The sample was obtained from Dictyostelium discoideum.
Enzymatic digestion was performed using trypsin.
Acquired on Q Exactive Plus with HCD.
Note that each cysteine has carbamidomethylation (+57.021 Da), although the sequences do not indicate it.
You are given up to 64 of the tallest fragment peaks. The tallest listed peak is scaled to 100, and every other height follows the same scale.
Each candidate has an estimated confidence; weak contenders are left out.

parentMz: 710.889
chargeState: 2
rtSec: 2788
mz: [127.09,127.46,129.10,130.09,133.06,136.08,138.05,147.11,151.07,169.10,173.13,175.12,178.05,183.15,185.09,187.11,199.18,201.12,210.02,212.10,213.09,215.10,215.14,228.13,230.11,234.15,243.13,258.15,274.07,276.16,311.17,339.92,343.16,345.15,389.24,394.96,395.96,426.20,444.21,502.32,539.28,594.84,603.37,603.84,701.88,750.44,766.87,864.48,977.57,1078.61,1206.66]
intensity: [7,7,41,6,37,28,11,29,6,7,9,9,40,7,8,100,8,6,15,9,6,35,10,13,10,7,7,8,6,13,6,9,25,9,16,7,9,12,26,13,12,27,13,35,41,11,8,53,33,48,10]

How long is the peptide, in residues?
Peptide length = 12 residues.

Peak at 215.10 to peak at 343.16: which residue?
Gap of 128.06 observed, consistent with residue mass 128.06 for glutamine (Q).

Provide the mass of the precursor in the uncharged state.
1419.763 Da; that is (m/z − 1.00728) times 2.

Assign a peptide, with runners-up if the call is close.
{"DVQTLNFTLLEK": "99%"}

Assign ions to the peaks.
y1 +K 147.11 | y2 +E 276.16 | y3 +L 389.24 | y4 +L 502.32 | y5 +T 603.37 | y6 +F 750.44 | y7 +N 864.48 | y8 +L 977.57 | y9 +T 1078.61 | y10 +Q 1206.66 | y10 2+ 603.84 | b2 +DV 215.10 | b3 +Q 343.16 | b4 +T 444.21 | y1-H2O 129.10 | y1-NH3 130.09 | y2-H2O 258.15 | y10-H2O 2+ 594.84 | b4-H2O 426.20 | b5-H2O 539.28 | a2 187.11 | parent-H2O 2+ 701.88 | int(QT-H2O) 212.10 | int(TL) 215.14 | int(VQ) 228.13 | int(QT) 230.11 | int(LE) 243.13

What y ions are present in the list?
y1, y2, y3, y4, y5, y6, y7, y8, y9 and y10.

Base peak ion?
The peak at m/z 187.11 is assigned to a2, which represents the first 2 residues (DV), charge 1+, minus CO.

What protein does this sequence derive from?
Uncharacterized protein (DDB_G0274893, Q555G2), residues 537 to 548.

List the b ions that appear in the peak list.
b2, b3 and b4.